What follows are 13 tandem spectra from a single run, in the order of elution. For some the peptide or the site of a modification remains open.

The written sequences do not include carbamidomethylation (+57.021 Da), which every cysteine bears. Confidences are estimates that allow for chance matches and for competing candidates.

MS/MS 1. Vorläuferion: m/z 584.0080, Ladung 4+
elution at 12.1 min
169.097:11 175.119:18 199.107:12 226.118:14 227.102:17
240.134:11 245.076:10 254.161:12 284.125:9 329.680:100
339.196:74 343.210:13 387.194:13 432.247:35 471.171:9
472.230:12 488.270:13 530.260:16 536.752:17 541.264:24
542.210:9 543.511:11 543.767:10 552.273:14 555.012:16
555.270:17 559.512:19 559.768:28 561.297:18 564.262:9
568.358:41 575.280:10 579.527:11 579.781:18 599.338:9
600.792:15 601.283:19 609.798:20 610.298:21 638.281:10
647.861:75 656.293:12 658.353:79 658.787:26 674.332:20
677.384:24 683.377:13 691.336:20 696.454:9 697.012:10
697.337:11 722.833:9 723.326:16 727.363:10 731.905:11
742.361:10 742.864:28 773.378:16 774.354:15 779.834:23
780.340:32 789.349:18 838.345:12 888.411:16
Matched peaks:
  561.297 y4
  658.353 y5
  329.680 y5^2+
  773.378 y6
  387.194 y6^2+
  888.411 y7
  779.834 y13^2+
  254.161 b2
  472.230 b8^2+
  536.752 b9^2+
  601.283 b10^2+
  658.787 b11^2+
  838.345 b14^2+
  677.384 b6-H3PO4
  339.196 b6-H3PO4^2+
  552.273 b10-H3PO4^2+
  609.798 b11-H3PO4^2+
  789.349 b14-H3PO4^2+
  559.512 precursor-H3PO4^4+
  169.097 internal-PA
  199.107 internal-PE-CO
  227.102 internal-PE
  245.076 internal-ED
  542.210 internal-PAEED
  559.768 precursor-H3PO4^4+ M+1
  610.298 b11-H3PO4^2+ M+1
  780.340 y13^2+ M+1
Peptide call: RPRPST(ph)PAEEDEDDPEREK
Estimated confidence: moderate, 65%
Lower-ranked matches: RPRPS(ph)TPAEEDEDDPEREK - very low, 30%
These differ only in where the modification sits.

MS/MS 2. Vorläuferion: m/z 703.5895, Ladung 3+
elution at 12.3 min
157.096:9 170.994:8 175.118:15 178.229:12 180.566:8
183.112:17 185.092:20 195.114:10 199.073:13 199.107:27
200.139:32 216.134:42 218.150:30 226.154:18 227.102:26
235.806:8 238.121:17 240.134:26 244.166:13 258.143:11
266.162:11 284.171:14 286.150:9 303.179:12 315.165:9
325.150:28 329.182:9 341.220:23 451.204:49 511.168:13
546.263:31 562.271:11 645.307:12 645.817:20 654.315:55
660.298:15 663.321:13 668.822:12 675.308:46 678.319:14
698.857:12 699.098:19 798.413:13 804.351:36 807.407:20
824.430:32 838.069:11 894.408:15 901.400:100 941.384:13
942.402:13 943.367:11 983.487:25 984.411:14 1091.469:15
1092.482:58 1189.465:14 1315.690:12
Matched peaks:
  175.118 y1
  303.179 y3
  546.263 y6
  675.308 y7
  804.351 y8
  901.400 y9
  451.204 y9^2+
  286.150 b2
Peptide call: RESDES(ph)GES(ph)APEEGGEGAR
Estimated confidence: very low, 35%
Lower-ranked matches: RES(ph)DES(ph)GESAPEEGGEGAR - very low, 30%; RES(ph)DESGES(ph)APEEGGEGAR - very low, 25%
These differ only in where the modification sits.

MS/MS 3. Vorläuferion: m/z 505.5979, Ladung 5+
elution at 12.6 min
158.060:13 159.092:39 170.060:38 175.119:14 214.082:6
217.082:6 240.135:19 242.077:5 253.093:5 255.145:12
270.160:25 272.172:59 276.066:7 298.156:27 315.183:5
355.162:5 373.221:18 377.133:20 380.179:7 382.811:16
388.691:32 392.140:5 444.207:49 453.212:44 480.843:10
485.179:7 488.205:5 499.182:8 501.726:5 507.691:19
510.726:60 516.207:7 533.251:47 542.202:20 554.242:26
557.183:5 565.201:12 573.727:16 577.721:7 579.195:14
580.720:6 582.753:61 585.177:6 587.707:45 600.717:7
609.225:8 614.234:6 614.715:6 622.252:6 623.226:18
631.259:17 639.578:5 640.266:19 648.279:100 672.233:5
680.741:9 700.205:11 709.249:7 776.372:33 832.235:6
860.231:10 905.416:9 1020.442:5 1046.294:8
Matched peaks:
  175.119 y1
  272.172 y2
  373.221 y3
  533.251 y4
  648.279 y5
  776.372 y6
  388.691 y6^2+
  905.416 y7
  453.212 y7^2+
  1020.442 y8
  510.726 y8^2+
  554.242 y9^2+
  582.753 y10^2+
  640.266 y11^2+
  315.183 b2
  507.691 b8^2+
  587.707 b9^2+
  392.140 b9^3+
  623.226 b10^2+
  680.741 b11^2+
  709.249 b12^2+
  255.145 y2-NH3
  380.179 y6-NH3^2+
  444.207 y7-H2O^2+
  298.156 b2-NH3
  499.182 b8-NH3^2+
  579.195 b9-NH3^2+
  614.715 b10-NH3^2+
  672.233 b11-NH3^2+
  253.093 internal-DH
  276.066 internal-CD
  159.092 Imm-W
Peptide call: WKCDGDHDCADGSDEKDCTPR
Estimated confidence: very high, 99%
PTMs: only the fixed ones; Theoretical neutral mass: 2522.9485 Da; Matched intensity: 70%; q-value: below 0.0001

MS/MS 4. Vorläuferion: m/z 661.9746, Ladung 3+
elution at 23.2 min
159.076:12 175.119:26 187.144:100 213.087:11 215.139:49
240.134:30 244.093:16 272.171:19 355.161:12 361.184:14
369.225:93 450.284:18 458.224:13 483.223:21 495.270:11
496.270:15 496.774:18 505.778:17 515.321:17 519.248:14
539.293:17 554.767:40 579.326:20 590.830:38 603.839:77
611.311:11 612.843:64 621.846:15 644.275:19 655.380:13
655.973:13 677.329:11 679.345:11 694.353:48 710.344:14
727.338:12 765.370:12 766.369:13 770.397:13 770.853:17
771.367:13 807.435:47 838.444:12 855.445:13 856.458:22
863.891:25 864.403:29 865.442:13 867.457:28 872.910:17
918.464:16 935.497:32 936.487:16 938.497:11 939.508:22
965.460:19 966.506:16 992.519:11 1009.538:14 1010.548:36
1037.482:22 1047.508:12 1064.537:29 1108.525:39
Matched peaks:
  450.284 y3
  579.326 y4
  694.353 y5
  807.435 y6
  935.497 y7
  1064.537 y8
  727.338 y11^2+
  770.853 y12^2+
  863.891 y14^2+
  677.329 y5-NH3
  918.464 y7-NH3
  1047.508 y8-NH3
  240.134 b2-H2O
  355.161 b3-H2O
  655.973 precursor-H2O^3+
Peptide call: EKDASTCQEQLDEFRK
Estimated confidence: very high, 99%
PTMs: only the fixed ones; Theoretical neutral mass: 1982.9004 Da; Matched intensity: 23%; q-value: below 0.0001

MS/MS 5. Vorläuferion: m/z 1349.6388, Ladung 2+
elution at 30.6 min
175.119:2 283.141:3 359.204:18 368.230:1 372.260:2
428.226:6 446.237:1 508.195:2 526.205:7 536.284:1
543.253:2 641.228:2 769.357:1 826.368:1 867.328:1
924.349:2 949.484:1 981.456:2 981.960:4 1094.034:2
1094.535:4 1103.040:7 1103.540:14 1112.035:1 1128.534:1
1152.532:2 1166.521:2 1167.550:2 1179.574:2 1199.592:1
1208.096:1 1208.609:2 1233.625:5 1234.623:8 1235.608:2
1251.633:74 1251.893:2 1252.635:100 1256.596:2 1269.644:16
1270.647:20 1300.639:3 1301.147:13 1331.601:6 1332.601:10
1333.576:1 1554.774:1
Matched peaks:
  372.260 y3
  1128.534 y11
  1199.592 y12
  1256.596 y13
  1554.774 y16
  283.141 b4
  1103.040 y23-H3PO4^2+
  1208.096 y25-H3PO4^2+
  1300.639 precursor-H3PO4^2+
  1103.540 y23-H3PO4^2+ M+1
Peptide call: GGAPLPPSGS(ph)KDQAVGAGGEFGGHDKPK
Estimated confidence: low, 45%
Lower-ranked matches: GGAPLPPS(ph)GSKDQAVGAGGEFGGHDKPK - low, 45%
These differ only in where the modification sits.

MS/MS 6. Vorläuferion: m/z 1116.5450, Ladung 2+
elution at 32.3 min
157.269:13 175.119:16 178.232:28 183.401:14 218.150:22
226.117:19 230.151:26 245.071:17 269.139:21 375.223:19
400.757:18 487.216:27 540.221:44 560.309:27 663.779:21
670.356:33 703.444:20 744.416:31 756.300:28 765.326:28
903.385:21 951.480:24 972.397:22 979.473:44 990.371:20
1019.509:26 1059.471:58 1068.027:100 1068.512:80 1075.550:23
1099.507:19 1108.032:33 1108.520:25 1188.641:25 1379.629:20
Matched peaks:
  375.223 y3
  703.444 y6
  1075.550 y10
  1188.641 y11
  487.216 b4
  765.326 b13^2+
  226.117 b2-NH3
  663.779 b11-NH3^2+
  1108.032 precursor-NH3^2+
Peptide call: NKEDQYEHLDAADVTKVEK
Estimated confidence: high, 90%
PTMs: none; Theoretical neutral mass: 2231.0706 Da; Matched intensity: 21%; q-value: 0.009

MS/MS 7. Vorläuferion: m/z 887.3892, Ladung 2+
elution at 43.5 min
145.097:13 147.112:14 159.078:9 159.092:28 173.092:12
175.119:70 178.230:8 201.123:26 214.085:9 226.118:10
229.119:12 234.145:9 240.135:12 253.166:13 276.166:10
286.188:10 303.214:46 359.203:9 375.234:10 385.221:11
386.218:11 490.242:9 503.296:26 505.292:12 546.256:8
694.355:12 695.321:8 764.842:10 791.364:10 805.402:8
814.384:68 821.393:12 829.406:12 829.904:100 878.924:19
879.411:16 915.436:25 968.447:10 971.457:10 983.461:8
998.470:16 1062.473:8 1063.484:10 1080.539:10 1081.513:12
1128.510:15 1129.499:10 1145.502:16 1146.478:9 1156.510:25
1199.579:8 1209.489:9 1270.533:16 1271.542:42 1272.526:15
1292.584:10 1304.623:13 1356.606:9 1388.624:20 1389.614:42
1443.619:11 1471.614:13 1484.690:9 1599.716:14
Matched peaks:
  175.119 y1
  276.166 y2
  375.234 y3
  814.384 y6
  915.436 y7
  1062.473 y8
  173.092 b2
  998.470 y8-CH4SO
  1145.502 y9-CH4SO
  145.097 a2
  1063.484 y8 M+1
Peptide call: TAGTSFM(ox)M(ox)TPY(ph)VVTR
Estimated confidence: high, 90%
PTMs: oxidation on M7, oxidation on M8 and phosphorylation on Y11; Theoretical neutral mass: 1772.7515 Da; Matched intensity: 23%; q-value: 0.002

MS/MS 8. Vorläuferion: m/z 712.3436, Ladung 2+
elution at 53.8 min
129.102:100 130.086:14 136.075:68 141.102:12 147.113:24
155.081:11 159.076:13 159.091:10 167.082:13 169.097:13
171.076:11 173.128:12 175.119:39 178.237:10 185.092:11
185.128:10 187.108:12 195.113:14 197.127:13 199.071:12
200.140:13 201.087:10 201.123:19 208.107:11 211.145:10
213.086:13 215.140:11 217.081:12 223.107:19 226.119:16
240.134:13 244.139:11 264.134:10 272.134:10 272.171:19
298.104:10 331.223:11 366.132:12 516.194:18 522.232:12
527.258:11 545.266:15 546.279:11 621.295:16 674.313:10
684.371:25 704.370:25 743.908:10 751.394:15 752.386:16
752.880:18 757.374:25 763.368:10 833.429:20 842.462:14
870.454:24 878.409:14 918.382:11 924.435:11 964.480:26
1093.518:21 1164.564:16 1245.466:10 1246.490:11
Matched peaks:
  175.119 y1
  546.279 y4
  833.429 y7
  964.480 y8
  1093.518 y9
  1164.564 y10
  159.076 b2
  878.409 b9
Peptide call: TGTAEMSSILEER
Estimated confidence: high, 90%
PTMs: none; Theoretical neutral mass: 1422.6661 Da; Matched intensity: 15%; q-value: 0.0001

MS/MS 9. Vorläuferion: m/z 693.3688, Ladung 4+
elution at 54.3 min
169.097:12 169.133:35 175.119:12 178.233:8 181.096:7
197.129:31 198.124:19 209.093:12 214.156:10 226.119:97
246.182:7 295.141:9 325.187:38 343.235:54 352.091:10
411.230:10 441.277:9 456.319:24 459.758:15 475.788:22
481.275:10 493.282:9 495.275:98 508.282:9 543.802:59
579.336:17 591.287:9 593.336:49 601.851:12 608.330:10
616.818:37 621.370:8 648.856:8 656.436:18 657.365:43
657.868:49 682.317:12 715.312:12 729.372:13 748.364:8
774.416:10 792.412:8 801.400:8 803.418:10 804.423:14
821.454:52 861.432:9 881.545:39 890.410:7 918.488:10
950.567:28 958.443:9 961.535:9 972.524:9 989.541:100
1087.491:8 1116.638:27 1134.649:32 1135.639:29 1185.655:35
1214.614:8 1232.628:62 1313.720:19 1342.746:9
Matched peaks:
  246.182 y2
  343.235 y3
  456.319 y4
  656.436 y6
  881.545 y8
  441.277 y8^2+
  1232.628 y11
  616.818 y11^2+
  729.372 y13^2+
  621.370 b5
  821.454 b7
  411.230 b7^2+
  459.758 b8^2+
  989.541 b9
  495.275 b9^2+
  543.802 b10^2+
  1185.655 b11
  593.336 b11^2+
  1313.720 b12
  657.365 b12^2+
  1214.614 b22^2+
  950.567 y9-H3PO4
  475.788 y9-H3PO4^2+
  1134.649 y11-H3PO4
  169.133 b3-H2O^2+
  804.423 b7-NH3
  972.524 b9-NH3
  648.856 b12-NH3^2+
  169.097 internal-PA
  197.129 internal-PV
  198.124 internal-QP-CO
  226.119 internal-QP
  325.187 internal-PVQ
  352.091 internal-PSS(ph)
  657.868 b12^2+ M+1
Peptide call: KLLEHAEPAPVQPQPSS(ph)PQTVLPVK
Estimated confidence: very high, 99%
PTMs: phosphorylation on S17; Theoretical neutral mass: 2769.4466 Da; Matched intensity: 78%; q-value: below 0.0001

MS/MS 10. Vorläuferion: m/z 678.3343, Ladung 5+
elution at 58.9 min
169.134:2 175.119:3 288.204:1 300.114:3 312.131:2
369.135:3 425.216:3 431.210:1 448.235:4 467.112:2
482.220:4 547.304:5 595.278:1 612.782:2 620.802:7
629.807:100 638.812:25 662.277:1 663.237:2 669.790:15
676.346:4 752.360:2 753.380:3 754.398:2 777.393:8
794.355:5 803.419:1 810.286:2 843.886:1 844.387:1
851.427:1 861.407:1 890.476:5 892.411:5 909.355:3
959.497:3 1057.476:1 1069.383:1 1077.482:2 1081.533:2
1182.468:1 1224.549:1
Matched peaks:
  175.119 y1
  662.277 y5
  861.407 y7
  431.210 y7^2+
  1077.482 y9
  1224.549 y10
  612.782 y10^2+
  794.355 y13^2+
  843.886 y14^2+
  892.411 y15^2+
  595.278 y15^3+
  312.131 b3
  425.216 b4
  752.360 b7
  851.427 b8
  1081.533 b10
  753.380 b14^2+
  844.387 y7-NH3
Peptide call: SSHLPTEVTEKPQAVPVSFEFSEAKDENER
Estimated confidence: high, 90%
PTMs: none; Theoretical neutral mass: 3386.6266 Da; Matched intensity: 15%; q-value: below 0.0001

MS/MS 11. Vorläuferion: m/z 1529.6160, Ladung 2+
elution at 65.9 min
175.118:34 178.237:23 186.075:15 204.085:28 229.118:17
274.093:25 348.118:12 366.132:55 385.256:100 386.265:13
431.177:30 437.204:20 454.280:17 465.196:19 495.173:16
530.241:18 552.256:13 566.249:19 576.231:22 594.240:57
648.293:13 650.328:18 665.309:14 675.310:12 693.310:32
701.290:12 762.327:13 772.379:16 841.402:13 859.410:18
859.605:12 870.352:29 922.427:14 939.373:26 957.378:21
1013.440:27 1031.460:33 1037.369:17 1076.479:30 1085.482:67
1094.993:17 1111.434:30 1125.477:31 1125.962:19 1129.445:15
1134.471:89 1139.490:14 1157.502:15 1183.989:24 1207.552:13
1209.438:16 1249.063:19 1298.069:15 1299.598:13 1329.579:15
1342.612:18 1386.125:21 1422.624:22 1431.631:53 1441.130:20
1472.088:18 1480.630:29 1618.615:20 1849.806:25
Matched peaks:
  175.118 y1
  385.256 y3
  552.256 y4
  870.352 y7
  957.378 y8
  1129.445 y10
  366.132 b3
  465.196 b4
  594.240 b5
  693.310 b6
  1342.612 b13
  454.280 y4-H3PO4
  772.379 y7-H3PO4
  859.410 y8-H3PO4
  939.373 y8-H2O
  1031.460 y10-H3PO4
  1111.434 y10-H2O
  1618.615 y15-H3PO4
  1134.471 y22-H3PO4^2+
  1183.989 y23-H3PO4^2+
  1298.069 y25-H3PO4^2+
  348.118 b3-H2O
  576.231 b5-H2O
  675.310 b6-H2O
  437.204 a4
  566.249 a5
  665.309 a6
  1480.630 precursor-H3PO4^2+
  229.118 internal-VE
  431.177 internal-SDVE
Peptide call: YSDVEVPASVTGHSFAS(ph)DGDSGTCS(ph)PLR
Estimated confidence: low, 50%
Lower-ranked matches: YSDVEVPASVTGHS(ph)FASDGDSGTCS(ph)PLR - very low, 35%
These differ only in where the modification sits.

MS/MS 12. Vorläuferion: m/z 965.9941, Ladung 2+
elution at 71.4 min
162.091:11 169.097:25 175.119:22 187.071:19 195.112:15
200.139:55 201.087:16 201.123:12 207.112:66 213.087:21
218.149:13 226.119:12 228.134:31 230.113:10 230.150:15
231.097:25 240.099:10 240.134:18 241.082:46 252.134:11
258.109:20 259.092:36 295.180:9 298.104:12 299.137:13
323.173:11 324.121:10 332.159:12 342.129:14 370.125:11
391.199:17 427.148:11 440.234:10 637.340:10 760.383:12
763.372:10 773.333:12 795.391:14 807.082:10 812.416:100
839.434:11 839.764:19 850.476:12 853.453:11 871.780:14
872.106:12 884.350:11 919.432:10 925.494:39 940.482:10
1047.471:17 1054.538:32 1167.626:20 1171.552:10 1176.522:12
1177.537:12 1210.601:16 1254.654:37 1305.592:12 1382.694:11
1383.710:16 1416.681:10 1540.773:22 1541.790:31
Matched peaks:
  175.119 y1
  440.234 y4
  812.416 y7
  925.494 y8
  1054.538 y9
  1167.626 y10
  1254.654 y11
  1382.694 y12
  1540.773 y14
  228.134 b2
  391.199 b3
  795.391 y7-NH3
  200.139 a2
Peptide call: NLYGTQSLELPFQGAHR
Estimated confidence: very high, 99%
PTMs: none; Theoretical neutral mass: 1929.9697 Da; Matched intensity: 34%; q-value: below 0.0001

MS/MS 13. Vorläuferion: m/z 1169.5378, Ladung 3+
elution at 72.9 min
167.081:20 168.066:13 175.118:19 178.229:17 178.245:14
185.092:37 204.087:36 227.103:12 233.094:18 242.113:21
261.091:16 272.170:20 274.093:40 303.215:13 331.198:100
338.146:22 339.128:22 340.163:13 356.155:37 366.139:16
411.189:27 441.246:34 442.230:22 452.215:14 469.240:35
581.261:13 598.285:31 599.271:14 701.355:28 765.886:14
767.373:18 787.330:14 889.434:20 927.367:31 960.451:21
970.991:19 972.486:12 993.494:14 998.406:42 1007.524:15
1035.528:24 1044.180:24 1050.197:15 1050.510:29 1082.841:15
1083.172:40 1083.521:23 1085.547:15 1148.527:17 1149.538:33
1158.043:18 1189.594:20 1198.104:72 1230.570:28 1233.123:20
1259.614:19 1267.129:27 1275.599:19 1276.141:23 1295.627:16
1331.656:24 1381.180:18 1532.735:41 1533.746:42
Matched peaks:
  331.198 y3
  889.434 y8
  1275.599 y12
  970.991 y18^2+
  1035.528 y19^2+
  1198.104 y22^2+
  1082.841 y30^3+
  261.091 b2
  441.246 y4-H2O
  442.230 y4-NH3
  1189.594 y22-NH3^2+
  1276.141 y24-H3PO4^2+
  233.094 a2
  242.113 internal-PGS
  356.155 internal-PGSN
  469.240 internal-PGSNI
  598.285 internal-PGSNIE
  1083.172 y30^3+ M+1
Peptide call: EMPGSNIESS(ph)PEVEERPAVLSALDQSQSQPSK
Estimated confidence: low, 60%
Lower-ranked matches: EMPGSNIES(ph)SPEVEERPAVLSALDQSQSQPSK - very low, 20%; EMPGS(ph)NIESSPEVEERPAVLSALDQSQSQPSK - very low, 5%
These differ only in where the modification sits.

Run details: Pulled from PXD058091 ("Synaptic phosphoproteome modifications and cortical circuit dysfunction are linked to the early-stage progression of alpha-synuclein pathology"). Derived from Mus musculus. Sample conditions: strain: C57; material: sensorimotor cortex homogenate; treatment: alpha-synuclein preformed fibrils; time: 3 months post-injection; extract: phosphopeptide enrichment (PolyMAC). Digestion: trypsin. Instrument = Orbitrap Fusion Lumos; fragmentation = HCD.